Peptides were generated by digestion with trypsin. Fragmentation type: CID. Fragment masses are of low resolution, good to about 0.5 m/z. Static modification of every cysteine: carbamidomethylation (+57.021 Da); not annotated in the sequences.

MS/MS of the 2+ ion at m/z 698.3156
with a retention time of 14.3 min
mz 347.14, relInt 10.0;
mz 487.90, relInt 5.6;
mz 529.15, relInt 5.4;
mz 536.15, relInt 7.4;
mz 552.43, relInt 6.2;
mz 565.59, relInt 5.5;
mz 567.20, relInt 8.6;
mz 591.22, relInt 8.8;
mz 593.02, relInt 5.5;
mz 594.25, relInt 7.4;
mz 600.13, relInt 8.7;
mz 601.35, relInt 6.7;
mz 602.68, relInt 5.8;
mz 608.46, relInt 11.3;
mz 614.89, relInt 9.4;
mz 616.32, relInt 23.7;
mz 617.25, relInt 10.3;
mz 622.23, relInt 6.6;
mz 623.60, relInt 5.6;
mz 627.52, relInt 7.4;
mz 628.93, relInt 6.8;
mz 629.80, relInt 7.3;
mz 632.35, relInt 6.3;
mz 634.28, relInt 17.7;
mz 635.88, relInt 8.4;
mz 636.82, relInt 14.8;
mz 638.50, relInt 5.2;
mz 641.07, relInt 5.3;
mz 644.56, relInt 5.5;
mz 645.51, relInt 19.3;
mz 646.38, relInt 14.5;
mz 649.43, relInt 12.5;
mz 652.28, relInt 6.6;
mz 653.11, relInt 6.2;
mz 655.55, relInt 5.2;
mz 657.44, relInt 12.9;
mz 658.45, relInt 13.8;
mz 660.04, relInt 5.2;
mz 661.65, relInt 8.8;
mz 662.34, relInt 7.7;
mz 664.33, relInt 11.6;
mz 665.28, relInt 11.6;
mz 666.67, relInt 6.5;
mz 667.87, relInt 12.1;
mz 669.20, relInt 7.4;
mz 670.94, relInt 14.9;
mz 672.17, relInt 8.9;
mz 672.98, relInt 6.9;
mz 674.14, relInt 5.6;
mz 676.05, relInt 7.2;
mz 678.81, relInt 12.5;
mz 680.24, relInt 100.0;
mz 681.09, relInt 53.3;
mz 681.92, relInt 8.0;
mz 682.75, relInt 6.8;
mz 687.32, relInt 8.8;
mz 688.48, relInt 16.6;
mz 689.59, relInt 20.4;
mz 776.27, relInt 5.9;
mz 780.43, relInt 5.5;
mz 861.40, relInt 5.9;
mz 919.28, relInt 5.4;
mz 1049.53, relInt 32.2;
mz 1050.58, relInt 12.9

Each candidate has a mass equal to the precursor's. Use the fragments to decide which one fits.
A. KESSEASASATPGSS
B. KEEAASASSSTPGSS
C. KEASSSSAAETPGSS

Candidate B, KEEAASASSSTPGSS. Per candidate, the matched b and y ions number 5 for A, 10 for B and 4 for C.

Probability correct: 99%
Assigned peaks: y4 = 347.14 | b5 = 529.15 | b6 = 616.32 | b6 M+1 = 617.25 | y7 = 622.23 | b7-H2O = 669.20 | b7 = 687.32 | prec-H2O 2+ = 689.59 | y9 = 780.43 | b9 = 861.40 | b11 = 1049.53 | b11 M+1 = 1050.58